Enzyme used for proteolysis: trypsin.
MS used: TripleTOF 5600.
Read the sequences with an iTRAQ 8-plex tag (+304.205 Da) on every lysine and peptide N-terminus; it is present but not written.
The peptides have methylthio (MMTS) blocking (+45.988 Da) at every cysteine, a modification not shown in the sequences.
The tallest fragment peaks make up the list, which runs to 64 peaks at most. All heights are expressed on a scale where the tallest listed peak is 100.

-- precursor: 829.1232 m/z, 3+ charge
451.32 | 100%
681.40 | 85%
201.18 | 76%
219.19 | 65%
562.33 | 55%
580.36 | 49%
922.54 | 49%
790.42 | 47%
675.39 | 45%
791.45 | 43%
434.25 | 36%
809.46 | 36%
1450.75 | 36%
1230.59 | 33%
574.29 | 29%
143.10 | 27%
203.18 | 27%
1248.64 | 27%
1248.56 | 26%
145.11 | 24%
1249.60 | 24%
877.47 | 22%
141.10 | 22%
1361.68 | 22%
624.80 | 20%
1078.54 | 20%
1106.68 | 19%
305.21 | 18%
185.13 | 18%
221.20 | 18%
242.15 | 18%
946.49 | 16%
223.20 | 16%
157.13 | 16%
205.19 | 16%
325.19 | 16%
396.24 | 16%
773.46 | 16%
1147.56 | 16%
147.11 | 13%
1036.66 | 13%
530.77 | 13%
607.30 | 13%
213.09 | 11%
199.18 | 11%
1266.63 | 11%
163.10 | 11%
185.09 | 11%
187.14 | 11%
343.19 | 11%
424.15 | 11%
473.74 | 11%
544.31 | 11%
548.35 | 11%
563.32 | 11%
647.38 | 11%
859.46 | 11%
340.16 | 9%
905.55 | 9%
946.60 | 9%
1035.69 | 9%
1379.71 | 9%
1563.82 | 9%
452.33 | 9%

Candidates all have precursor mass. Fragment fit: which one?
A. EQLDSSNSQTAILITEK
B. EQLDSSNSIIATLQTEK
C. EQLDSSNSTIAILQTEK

It's C: EQLDSSNSTIAILQTEK. Ion types: b and y; matched: 8 for A, 11 for B and 15 for C.

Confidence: 99%
Ions assigned: 451.32 y(1), 580.36 y(2), 681.40 y(3), 809.46 y(4), 922.54 y(5), 1106.68 y(7), 434.25 b(1), 675.39 b(3), 790.42 b(4), 877.47 b(5), 1078.54 b(7), 1266.63 b(9), 1379.71 b(10), 1450.75 b(11), 1563.82 b(12), 791.45 y(4)-H2O, 396.24 y(4)-H2O++, 544.31 b(2)-H2O, 859.46 b(5)-H2O, 946.49 b(6)-H2O, 1147.56 b(8)-H2O, 1249.60 b(9)-NH3, 1361.68 b(10)-H2O, 157.13 int(IA-CO), 185.13 int(IA), 242.15 int(QL)